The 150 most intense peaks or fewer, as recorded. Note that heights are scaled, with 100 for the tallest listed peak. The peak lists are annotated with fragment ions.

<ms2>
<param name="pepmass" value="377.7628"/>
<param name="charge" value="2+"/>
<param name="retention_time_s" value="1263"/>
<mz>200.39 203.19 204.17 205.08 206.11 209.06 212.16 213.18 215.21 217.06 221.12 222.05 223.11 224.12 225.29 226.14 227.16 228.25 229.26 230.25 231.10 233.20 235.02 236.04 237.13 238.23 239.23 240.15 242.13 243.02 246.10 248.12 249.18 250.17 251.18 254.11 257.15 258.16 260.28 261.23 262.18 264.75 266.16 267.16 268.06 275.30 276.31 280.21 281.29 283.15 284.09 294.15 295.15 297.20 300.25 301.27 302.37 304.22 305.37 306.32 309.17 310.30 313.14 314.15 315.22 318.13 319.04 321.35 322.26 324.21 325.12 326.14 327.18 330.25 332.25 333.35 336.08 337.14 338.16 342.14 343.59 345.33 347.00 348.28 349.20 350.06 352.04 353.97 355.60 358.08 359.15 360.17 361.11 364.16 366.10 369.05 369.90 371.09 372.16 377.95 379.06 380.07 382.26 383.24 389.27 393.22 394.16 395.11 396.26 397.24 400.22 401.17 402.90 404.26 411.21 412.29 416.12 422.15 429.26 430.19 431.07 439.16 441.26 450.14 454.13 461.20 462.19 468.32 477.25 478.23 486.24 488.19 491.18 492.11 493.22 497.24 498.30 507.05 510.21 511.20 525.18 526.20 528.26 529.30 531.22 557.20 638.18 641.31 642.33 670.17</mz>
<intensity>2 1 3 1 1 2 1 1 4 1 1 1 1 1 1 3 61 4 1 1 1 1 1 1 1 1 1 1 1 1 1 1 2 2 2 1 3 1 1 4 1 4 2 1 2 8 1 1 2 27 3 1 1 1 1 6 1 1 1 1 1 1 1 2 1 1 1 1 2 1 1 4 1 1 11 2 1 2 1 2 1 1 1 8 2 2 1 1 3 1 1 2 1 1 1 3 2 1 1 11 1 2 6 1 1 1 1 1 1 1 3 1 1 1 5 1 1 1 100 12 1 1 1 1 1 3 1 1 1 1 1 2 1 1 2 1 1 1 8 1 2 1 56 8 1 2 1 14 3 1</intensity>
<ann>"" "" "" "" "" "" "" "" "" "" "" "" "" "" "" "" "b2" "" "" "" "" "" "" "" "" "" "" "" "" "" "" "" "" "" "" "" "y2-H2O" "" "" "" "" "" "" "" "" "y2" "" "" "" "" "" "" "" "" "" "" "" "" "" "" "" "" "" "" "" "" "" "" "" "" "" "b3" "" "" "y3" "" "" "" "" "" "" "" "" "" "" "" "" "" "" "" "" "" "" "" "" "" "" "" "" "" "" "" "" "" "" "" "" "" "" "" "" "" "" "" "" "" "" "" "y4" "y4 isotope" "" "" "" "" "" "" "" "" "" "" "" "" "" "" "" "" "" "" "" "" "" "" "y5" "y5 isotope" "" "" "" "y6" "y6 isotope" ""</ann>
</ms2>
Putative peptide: LLVPGKK 0.99
PTMs: none; Formula: C36H67N9O8; Matched intensity: 54%; Cleavages seen: 5 of 6; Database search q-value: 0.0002; Protein's organism: Bacillus subtilis; Order not shown by the fragments: none

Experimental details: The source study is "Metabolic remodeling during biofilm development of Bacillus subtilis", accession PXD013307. Species of origin: Bacillus subtilis subsp. subtilis NCIB 3610 = ATCC 6051 = DSM 10. Digestion: trypsin. Ions fragmented via HCD. Fragment tolerance: 0.5 m/z.